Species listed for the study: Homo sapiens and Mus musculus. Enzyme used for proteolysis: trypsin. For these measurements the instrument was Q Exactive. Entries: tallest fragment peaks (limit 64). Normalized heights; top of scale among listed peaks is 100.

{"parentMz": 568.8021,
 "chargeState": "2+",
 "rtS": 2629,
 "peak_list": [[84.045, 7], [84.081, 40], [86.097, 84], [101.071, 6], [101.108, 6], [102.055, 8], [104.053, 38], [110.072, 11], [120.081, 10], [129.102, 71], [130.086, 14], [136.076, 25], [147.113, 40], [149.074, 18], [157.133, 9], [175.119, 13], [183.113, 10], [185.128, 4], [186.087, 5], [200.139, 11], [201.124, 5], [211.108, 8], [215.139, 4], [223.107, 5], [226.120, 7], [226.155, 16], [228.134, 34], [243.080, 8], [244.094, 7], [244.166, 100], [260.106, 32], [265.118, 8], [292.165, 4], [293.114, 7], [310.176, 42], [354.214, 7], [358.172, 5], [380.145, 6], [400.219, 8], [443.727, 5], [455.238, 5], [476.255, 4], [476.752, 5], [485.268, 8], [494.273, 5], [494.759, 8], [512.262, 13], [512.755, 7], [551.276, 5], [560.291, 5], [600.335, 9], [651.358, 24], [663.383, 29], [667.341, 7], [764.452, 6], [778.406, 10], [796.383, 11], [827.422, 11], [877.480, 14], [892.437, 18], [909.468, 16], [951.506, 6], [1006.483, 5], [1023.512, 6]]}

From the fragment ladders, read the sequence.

The precursor has m/z 568.8021 and charge 2+, which gives a neutral mass of 1135.590 Da.

Take water plus a proton (19.018) as the start and read the y series from the C-terminus:
y1 147.113: +128.095 = K
y2 310.176: +163.063 = Y
y(n) 667.341: +357.165 = a gap (residues unknown)
y(n) 796.383: +129.042 = E
y(n) 909.468: +113.085 = L/I
y(n) 1023.512: +114.044 = N
Last y ion to whole peptide (MH+): 113.08 = L/I

The b-ion series, read from the N-terminus, with a start of 1.007 (one proton):
b2 228.134: +227.127 = a gap, perhaps A + R, or L/I + N, or Q + V
b(n) 827.422: +599.288 = a gap (residues unknown)
Gap from the last b ion to MH+ - H2O: 291.16 = a gap, perhaps K + Y

These singly charged ions give only part of the sequence: LNLE(357.165 Da)YK. Each L may be isoleucine.

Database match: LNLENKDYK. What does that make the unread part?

- NKD: calculated 357.165, observed 357.165
Its calculated mass is 1135.587 Da, and the precursor gives 1135.590.

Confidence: near certain, 99%
Assignments: y1 at 147.113, y2 at 310.176, y5 at 667.341, y6 at 796.383, y7 at 909.468, y7^2 at 455.238, y8 at 1023.512, y8^2 at 512.262, b2 at 228.134, b7 at 827.422, y1-18 at 129.102, y1-17 at 130.086, y2-18 at 292.165, y7-17 at 892.437, y8-17 at 1006.483, b2-17 at 211.108, a2 at 200.139, p-17^2 at 560.291, int(NKD) at 358.172, int(LENK) at 485.268, E-18 immonium at 84.045, K-17 immonium at 84.081, L/I immonium at 86.097, K immonium at 101.108, E immonium at 102.055, Y immonium at 136.076